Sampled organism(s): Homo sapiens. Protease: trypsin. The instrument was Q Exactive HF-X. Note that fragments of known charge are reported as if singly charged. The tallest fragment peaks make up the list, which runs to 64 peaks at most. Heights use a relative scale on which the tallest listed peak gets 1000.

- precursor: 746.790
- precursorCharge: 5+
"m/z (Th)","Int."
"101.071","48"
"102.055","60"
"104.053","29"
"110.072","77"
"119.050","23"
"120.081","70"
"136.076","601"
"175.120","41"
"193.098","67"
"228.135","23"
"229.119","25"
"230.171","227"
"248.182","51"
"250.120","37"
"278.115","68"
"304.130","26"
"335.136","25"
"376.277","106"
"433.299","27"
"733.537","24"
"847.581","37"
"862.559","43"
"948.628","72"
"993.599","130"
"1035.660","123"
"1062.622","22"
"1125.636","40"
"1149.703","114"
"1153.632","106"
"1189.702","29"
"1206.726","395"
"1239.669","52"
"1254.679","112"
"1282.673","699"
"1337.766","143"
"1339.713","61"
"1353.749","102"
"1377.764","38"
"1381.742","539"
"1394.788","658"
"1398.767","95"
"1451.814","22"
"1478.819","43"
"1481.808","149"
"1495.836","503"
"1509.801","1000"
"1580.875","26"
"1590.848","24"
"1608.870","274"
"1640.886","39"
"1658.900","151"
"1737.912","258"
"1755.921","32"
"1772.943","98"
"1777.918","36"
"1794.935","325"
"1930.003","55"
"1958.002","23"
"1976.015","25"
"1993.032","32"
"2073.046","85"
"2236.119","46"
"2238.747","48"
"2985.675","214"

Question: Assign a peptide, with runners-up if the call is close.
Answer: [TMT6plex]-QK[TMT6plex]FMC[Carbamidomethyl]EVQVEGYNYTGMGNSTNK[TMT6plex]K[TMT6plex] (99%)

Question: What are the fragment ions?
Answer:
mz,ion
101.07,immonium Q
102.06,immonium E
104.05,immonium M
120.08,immonium F
136.08,immonium Y
228.14,int VQ
229.12,int EV
230.17,intact tag
250.12,int YN-CO
278.12,int YN
335.14,int GYN
376.28,y1
733.54,y2
847.58,y3
862.56,b3
948.63,y4
993.60,b4
1035.66,y5
1125.64,a5
1149.70,y6
1153.63,b5
1189.70,y7-NH3
1206.73,y7
1254.68,a6
1282.67,b6
1337.77,y8
1353.75,a7
1377.76,y9-NH3
1381.74,b7
1394.79,y9
1478.82,y10-NH3
1481.81,a8
1495.84,y10
1509.80,b8
1580.88,a9
1590.85,b9-H2O
1608.87,b9
1640.89,y11-H2O
1658.90,y11
1737.91,b10
1755.92,y12-NH3
1772.94,y12
1777.92,b11-NH3
1794.94,b11
1930.00,a12
1958.00,b12
1976.02,y14-NH3
1993.03,y14

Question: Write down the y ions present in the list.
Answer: y1, y2, y3, y4, y5, y6, y7, y8, y9, y10, y11, y12 and y14.

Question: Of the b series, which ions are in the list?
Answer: b3, b4, b5, b6, b7, b8, b9, b10, b11 and b12.

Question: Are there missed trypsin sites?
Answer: Yes: after K2 and K23 (2 in all).

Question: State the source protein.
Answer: ATP-dependent RNA helicase A (DHX9, Q08211), residues 32 to 55.